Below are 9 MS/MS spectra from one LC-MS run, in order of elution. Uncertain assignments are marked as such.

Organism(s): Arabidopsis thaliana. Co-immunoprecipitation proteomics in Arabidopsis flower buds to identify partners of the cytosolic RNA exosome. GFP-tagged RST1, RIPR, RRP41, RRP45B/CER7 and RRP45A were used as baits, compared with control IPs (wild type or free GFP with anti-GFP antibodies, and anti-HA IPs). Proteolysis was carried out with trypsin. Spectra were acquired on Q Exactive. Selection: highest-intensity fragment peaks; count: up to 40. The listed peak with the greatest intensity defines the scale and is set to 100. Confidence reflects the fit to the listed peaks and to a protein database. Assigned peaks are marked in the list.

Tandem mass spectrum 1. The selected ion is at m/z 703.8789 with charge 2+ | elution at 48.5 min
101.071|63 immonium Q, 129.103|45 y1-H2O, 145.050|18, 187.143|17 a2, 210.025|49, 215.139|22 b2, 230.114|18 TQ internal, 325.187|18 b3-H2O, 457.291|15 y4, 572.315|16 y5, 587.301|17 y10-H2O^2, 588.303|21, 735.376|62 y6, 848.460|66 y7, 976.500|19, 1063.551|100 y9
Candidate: ITQSQIYDRPGK isolated at M+1
Match confidence: 99%
Theoretical neutral mass: 1404.7361 Da; Bonds covered: 6 of 11; Measured neutral mass: 1405.743 Da (M+1 peak); Order not fixed by the main ion series: I1-T2, S4-Q5, R9-K12

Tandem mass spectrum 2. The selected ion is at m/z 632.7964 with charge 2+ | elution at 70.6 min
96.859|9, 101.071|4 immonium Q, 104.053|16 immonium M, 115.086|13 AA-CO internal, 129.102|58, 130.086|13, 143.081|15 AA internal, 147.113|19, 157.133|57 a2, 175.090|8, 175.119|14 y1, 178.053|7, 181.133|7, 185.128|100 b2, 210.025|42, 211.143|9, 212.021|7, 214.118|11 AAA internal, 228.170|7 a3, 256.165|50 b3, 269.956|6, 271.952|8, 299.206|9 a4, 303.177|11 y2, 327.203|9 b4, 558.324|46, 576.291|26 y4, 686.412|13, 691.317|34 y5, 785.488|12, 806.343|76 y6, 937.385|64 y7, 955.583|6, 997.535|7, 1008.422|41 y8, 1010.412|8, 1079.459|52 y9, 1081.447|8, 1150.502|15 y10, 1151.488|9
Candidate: LAAAMDDC(+57.02)LQR isolated at M+1
Match confidence: 99%
Theoretical neutral mass: 1262.5747 Da; Bonds covered: 9 of 10; Measured neutral mass: 1263.578 Da (M+1 peak); Order not fixed by the main ion series: C8-L9

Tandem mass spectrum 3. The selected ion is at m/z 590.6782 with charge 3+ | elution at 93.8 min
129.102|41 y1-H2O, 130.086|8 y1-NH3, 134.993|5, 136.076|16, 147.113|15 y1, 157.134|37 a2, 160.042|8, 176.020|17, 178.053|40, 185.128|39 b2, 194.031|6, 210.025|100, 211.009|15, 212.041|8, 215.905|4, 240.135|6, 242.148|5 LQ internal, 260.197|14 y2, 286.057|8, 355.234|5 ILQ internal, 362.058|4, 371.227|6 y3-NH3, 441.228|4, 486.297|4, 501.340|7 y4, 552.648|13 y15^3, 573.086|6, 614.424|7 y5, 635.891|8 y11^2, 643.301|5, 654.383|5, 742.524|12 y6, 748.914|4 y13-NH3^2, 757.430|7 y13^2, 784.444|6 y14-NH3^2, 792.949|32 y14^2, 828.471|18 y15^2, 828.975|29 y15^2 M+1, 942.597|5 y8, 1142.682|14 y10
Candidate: LAANEKAEAEKILQIK isolated at M+1
Match confidence: 99%
Theoretical neutral mass: 1768.0094 Da; Bonds covered: 11 of 15; Measured neutral mass: 1769.013 Da (M+1 peak); Order not fixed by the main ion series: N4-E5, A7-E8, A9-E10, L13-Q14

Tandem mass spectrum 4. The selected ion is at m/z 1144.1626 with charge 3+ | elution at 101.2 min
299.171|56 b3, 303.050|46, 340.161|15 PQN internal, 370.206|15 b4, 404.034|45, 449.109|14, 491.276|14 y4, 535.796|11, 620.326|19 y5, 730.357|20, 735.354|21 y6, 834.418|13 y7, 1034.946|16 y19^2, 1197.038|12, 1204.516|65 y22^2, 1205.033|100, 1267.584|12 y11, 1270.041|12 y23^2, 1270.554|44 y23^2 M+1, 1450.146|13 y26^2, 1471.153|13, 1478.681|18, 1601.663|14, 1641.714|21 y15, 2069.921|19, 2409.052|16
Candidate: NIAAC(+57.02)SSWMPQNPTNDGSETSSC(+57.02)VVDESEKK isolated at M+2
Match confidence: 65%
Not ruled out: NIAAC(+57.02)SSWMPQN(+0.98)PTNDGSETSSC(+57.02)VVDESEKK isolated at M+1 (confidence 20%)
The extra dalton could be deamidation or an isotope peak.
Measured neutral mass: 3429.466 Da (M+2 peak)

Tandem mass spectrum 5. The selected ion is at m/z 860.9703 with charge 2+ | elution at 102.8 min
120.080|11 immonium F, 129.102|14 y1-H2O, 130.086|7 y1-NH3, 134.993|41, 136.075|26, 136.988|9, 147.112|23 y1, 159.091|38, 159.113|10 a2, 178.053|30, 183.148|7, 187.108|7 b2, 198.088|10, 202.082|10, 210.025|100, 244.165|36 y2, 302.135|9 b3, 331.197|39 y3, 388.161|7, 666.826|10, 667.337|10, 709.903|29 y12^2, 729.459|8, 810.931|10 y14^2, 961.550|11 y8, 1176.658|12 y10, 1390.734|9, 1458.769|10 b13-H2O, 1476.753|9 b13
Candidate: VSDLESKFDRLVSPK isolated at M+1
Match confidence: 99%
Theoretical neutral mass: 1718.9203 Da; Bonds covered: 8 of 14; Measured neutral mass: 1719.926 Da (M+1 peak); Order not fixed by the main ion series: L4-E5, S6-K7, F8-V12

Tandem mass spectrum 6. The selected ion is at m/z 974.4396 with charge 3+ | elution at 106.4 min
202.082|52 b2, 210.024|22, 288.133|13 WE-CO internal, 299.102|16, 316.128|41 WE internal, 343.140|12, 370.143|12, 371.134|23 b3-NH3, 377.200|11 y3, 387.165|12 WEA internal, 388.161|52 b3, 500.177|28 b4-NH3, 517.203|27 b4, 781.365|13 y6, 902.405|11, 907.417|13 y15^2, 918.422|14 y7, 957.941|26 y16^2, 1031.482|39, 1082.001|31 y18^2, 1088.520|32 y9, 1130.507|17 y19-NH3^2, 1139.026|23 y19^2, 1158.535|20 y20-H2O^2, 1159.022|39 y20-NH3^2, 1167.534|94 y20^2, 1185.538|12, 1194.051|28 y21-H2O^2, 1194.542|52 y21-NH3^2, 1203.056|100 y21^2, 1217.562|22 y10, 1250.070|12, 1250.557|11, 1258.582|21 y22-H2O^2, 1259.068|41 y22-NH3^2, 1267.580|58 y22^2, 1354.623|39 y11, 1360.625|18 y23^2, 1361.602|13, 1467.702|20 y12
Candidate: SNWEAGNTFTC(+57.02)SVLHEGLHNH(+15.99)HTEK
Match confidence: 35%
Not ruled out: SNWEAGNTFTC(+57.02)SVLHEGLHNHH(+15.99)TEK (confidence 35%); SNWEAGNTFTC(+57.02)SVLHEGLH(+15.99)NHHTEK (confidence 5%)
The site of the modification is ambiguous.
Measured neutral mass: 2920.297 Da

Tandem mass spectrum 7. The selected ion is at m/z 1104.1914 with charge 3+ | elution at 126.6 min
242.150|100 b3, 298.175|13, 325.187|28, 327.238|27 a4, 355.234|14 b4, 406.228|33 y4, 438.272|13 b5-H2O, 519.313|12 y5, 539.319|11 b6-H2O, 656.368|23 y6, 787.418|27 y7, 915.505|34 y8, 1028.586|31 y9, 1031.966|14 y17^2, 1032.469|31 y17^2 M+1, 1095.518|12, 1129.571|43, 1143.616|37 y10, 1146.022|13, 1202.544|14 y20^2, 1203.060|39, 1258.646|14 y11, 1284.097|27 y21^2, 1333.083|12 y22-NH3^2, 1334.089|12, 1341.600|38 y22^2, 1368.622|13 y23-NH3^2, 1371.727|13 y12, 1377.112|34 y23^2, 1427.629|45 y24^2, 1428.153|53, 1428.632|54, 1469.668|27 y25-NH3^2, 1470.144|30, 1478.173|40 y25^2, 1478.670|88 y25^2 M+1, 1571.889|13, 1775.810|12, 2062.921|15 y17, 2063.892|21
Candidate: AGLLTTADYNNLC(+57.02)QC(+57.02)ENLDDIKMHLSATK isolated at M+1
Match confidence: 99%
Theoretical neutral mass: 3308.5475 Da; Bonds covered: 17 of 28; Measured neutral mass: 3309.552 Da (M+1 peak); Order not fixed by the main ion series: A1-L3, N10-L12, C13-N17, S26-K29

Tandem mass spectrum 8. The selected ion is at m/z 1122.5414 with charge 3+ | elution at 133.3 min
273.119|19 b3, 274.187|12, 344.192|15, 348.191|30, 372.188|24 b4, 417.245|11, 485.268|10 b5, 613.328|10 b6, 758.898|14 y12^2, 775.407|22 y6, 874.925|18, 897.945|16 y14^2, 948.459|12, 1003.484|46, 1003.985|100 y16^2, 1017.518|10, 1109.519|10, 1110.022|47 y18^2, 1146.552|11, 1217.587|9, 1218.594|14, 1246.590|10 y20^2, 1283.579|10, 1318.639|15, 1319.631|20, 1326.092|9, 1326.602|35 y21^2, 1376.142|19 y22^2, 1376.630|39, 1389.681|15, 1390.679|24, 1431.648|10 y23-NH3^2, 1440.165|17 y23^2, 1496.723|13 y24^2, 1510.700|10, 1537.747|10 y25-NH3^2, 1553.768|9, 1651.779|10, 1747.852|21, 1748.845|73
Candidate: GTNVLQVC(+57.02)C(+57.02)IPDPDYDN(+0.98)REIIDNEFLPR isolated at M+2
Match confidence: 85%
Theoretical neutral mass: 3362.5547 Da; Bonds covered: 11 of 27; Measured neutral mass: 3364.602 Da (M+2 peak); Order not fixed by the main ion series: G1-N3, C9-I10, P11-D12, P13-D14, Y15-D16, N17-D22, N23-R28

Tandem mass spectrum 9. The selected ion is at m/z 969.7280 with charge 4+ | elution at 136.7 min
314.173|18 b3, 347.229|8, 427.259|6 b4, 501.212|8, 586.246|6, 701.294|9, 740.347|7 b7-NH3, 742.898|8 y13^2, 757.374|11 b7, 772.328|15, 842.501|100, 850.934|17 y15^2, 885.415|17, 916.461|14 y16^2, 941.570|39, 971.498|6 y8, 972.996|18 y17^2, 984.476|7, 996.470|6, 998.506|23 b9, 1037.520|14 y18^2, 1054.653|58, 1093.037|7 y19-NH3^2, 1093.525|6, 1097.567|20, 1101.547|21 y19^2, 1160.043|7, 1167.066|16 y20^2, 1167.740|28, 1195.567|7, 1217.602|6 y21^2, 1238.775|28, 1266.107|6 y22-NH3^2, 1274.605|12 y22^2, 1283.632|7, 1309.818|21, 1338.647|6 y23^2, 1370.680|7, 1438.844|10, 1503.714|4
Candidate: IAELSNEIQEAQNTMQELMSESGQLKESHSVKER isolated at M+2
Match confidence: 90%
Theoretical neutral mass: 3872.8520 Da; Bonds covered: 15 of 33; Measured neutral mass: 3874.883 Da (M+2 peak); Order not fixed by the main ion series: I1-E3, S5-E7, I8-Q9, E10-A11, S20-E21, S22-K26, E27-R34